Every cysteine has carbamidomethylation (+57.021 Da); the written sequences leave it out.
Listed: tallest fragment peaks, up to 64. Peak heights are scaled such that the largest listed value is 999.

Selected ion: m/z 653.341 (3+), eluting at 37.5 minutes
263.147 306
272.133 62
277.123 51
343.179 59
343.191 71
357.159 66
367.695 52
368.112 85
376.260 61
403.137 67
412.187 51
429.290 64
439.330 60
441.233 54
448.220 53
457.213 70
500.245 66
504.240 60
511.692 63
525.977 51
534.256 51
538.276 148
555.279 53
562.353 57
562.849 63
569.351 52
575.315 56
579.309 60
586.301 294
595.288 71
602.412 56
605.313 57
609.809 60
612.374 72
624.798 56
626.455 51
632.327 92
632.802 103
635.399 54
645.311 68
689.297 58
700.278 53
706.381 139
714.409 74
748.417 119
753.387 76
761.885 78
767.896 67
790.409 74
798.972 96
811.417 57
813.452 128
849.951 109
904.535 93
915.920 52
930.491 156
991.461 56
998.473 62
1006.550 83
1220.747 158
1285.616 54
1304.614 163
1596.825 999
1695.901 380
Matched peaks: 813.452 (y6), 1596.825 (y15), 1695.901 (y16 +V), 605.313 (y11-NH3++), 761.885 (y14-NH3++), 586.301 (b6-H2O), 448.220 (int YVGQ)
Candidates, best first:
* VYVGQGQDGVAAVKFEYK (prob. 60%)
* something unlisted (prob. 40%)
Observed mass: 1957.001 Da

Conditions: The sample was obtained from Arabidopsis thaliana. Experimental condition: material: seedlings; time: 10 days; extract: anti-GFP immunoprecipitation. The proteins were cleaved with trypsin. Acquired on timsTOF Pro with CID.